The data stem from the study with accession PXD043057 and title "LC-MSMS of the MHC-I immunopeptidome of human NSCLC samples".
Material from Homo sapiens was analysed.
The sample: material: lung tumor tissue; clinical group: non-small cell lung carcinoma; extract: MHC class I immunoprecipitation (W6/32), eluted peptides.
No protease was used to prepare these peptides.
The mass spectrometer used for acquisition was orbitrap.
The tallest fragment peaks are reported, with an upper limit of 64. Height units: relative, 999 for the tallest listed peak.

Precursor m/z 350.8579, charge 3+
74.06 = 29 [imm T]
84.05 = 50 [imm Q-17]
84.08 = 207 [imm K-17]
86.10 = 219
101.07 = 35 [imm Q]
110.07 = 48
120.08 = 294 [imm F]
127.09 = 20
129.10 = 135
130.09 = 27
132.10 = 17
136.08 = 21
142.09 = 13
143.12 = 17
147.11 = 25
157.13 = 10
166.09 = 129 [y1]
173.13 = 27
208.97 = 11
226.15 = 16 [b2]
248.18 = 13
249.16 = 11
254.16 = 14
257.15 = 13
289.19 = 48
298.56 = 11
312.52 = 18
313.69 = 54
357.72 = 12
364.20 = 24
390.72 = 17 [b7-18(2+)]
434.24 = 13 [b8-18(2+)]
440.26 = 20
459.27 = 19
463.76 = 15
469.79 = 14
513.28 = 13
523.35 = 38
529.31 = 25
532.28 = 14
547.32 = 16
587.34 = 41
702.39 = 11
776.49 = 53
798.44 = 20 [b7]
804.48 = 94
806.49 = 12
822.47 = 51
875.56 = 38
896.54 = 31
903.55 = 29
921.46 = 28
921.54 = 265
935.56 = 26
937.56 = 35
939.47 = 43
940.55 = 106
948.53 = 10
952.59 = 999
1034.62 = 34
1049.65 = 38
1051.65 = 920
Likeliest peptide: KPKSQQTSF
Assignment confidence: 85%
Modified residues: none
Error: +1.2 ppm
Matched intensity: 17%
Backbone bonds with an ion: 3 of 8
Protein: Transcriptional repressor NF-X1 (NFX1, Q12986)
Measured neutral mass: 1049.552 Da